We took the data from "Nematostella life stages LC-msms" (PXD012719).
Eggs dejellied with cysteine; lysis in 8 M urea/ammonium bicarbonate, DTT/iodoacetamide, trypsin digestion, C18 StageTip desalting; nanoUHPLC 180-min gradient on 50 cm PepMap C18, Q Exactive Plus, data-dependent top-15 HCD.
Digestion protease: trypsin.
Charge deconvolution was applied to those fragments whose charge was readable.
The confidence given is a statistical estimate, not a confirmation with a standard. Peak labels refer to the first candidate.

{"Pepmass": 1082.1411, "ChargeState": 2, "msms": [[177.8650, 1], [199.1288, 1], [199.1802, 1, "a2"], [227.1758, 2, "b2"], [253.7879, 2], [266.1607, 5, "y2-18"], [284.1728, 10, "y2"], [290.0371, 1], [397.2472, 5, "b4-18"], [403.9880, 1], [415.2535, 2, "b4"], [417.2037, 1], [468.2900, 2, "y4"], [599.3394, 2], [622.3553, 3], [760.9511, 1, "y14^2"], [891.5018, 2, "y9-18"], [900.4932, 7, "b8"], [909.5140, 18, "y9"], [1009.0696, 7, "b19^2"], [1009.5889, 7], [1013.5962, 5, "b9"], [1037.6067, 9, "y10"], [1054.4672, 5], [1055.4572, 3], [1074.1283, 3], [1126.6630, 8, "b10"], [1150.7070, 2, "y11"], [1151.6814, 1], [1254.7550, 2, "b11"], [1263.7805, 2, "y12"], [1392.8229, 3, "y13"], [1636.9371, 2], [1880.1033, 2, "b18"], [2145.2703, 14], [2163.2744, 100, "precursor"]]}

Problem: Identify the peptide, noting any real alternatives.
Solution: ILSTIDKELLKPSASVALHK
Posterior probability: 0.99
Lower-ranked matches: none found

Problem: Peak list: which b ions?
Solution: b2, b4, b8, b9, b10, b11, b18 and b19.

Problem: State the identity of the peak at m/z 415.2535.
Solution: m/z 415.2535 is b4: the first 4 residues (ILST), charge 1+.

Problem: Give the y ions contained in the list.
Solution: y2, y4, y9, y10, y11, y12, y13 and y14.

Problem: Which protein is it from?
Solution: 26S proteasome regulatory subunit 6B (NEMVEDRAFT_v1g236753, A7RYL2), residues 114 to 133 (other genes whose proteins hold it: 1).